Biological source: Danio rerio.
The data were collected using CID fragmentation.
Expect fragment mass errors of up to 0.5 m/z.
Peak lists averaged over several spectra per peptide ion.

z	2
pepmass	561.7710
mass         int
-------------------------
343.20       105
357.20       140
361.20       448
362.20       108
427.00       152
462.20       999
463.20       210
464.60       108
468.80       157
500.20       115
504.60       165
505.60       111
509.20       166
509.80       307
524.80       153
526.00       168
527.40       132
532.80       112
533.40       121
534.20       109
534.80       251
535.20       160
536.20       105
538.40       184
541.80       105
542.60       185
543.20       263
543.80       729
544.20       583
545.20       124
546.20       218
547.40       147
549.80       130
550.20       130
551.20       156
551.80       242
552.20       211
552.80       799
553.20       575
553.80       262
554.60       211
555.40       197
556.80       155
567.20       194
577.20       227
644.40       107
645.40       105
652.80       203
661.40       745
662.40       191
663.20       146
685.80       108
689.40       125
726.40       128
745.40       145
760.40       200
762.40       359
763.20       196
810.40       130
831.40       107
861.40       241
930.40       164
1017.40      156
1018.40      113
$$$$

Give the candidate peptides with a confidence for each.
1. ILSTMDTPASS, probability 99%

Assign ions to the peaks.
361.20 y4, 462.20 y5, 577.20 y6, 546.20 b5, 661.40 b6, 762.40 b7, 930.40 b9, 1017.40 b10, 343.20 y4-H2O, 552.80 precursor-H2O^2+, 362.20 y4 iso1, 463.20 y5 iso1, 662.40 b6 iso1, 1018.40 b10 iso1

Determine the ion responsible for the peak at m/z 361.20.
The ion y4 gives the peak at m/z 361.20; it corresponds to the last 4 residues (PASS), charge 1+.

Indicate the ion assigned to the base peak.
m/z 462.20 is labelled y5, which refers to the last 5 residues (TPASS), charge 1+.

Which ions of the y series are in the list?
y4, y5 and y6.